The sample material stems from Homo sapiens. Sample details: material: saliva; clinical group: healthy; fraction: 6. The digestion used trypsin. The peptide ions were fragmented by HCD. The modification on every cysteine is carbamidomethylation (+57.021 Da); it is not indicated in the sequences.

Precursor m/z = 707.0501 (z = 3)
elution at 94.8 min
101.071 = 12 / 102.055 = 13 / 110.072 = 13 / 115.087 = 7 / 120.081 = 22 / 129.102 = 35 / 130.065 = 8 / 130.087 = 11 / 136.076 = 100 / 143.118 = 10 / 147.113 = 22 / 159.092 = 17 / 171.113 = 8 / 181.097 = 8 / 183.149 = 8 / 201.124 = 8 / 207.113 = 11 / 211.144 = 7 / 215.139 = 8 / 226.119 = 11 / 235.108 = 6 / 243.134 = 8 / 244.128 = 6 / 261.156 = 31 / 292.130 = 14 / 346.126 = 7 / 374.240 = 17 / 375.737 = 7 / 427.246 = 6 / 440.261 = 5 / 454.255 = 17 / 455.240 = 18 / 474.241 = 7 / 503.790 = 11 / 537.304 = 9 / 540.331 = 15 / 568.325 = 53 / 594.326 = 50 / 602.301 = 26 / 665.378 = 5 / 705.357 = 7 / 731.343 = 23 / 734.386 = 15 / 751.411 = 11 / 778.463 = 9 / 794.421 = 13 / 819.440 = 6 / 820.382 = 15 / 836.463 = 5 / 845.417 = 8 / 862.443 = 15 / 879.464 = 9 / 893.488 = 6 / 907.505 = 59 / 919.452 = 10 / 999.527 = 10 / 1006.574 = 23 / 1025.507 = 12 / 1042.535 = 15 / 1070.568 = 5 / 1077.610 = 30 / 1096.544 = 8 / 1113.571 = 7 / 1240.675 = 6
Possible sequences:
1) LGFHLPLEVAYQR(cit)GYLNK, probability 99%
Intensity explained: 78%
Cleavages seen: 15 of 17
Protein: Plectin (PLEC, Q15149)
Protein positions: 3951-3968
Organism: Homo sapiens
Observed mass: 2118.128 Da
Fragment assignments: Imm-Q = 101.071, Imm-E = 102.055, Imm-H = 110.072, Imm-F = 120.081, y1-18 = 129.102, y1-17 = 130.087, Imm-Y = 136.076, a2 = 143.118, y1 = 147.113, b2 = 171.113, internal-LP-28 = 183.149, internal-AY-28 = 207.113, internal-LP = 211.144, internal-LE-28 = 215.139, internal-AY = 235.108, internal-LE = 243.134, y2-17 = 244.128, y2 = 261.156, internal-YQ = 292.130, y3 = 374.240, a4 = 427.246, b8^2 = 454.255, b4 = 455.240, b9^2 = 503.790, y4 = 537.304, a5 = 540.331, b5 = 568.325, y5 = 594.326, b6 = 665.378, y6-17 = 734.386, y6 = 751.411, b7 = 778.463, y7-17 = 862.443, y7 = 879.464, b8 = 907.505, b9 = 1006.574, y8-17 = 1025.507, y8 = 1042.535, b10 = 1077.610, y9-17 = 1096.544, y9 = 1113.571, b11 = 1240.675